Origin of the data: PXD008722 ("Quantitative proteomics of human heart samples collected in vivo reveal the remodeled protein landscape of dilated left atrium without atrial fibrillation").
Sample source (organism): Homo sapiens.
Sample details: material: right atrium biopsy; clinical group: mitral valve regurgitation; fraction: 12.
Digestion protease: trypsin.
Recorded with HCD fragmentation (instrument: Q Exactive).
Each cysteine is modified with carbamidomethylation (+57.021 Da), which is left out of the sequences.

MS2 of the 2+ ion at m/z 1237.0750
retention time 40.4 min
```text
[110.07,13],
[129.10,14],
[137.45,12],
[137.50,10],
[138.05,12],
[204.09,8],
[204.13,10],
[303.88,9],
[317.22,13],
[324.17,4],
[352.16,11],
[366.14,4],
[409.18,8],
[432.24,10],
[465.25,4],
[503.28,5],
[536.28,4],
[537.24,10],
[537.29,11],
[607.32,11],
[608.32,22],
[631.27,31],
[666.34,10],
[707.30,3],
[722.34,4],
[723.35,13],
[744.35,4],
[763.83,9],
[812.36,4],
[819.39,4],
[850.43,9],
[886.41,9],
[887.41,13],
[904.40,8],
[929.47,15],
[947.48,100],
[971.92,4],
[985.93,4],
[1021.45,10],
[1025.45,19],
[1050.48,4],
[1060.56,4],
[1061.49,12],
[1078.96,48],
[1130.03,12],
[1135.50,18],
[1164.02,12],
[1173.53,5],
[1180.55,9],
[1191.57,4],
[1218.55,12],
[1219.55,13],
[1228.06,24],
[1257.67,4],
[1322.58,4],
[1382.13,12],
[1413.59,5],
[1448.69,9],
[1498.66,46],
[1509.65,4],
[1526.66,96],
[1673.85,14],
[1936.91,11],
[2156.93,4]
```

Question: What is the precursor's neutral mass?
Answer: It is 2472.135 Da, since (m/z − 1.00728) × 2 gives that value.

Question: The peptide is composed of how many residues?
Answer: It contains 22 residues.

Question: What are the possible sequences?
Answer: (ac)-ATHGQTCARPMCIPPSYADLGK - 0.99

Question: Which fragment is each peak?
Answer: y9 (947.48), b13 (1526.66), b19^2 (1078.96), a13 (1498.66), int PPSYAD (631.27), precursor-18^2 (1228.06), b9 (1025.45), b20^2 (1135.50), y9-18 (929.47), y1-18 (129.10), y3 (317.22), immonium H (110.07), b21^2 (1164.02), y20^2 (1130.03), y19^2 (1061.49), b3 (352.16), y17 (1936.91), b18^2 (1021.45), b5 (537.24), y4 (432.24), y6 (666.34), y2 (204.13), y21^2 (1180.55), y8 (850.43), b13^2 (763.83), y13 (1448.69), b4 (409.18), b16^2 (904.40), y5 (503.28), b17^2 (985.93), y10 (1060.56), b14^2 (812.36), a3 (324.17), b19 (2156.93)

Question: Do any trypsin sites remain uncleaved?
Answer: No.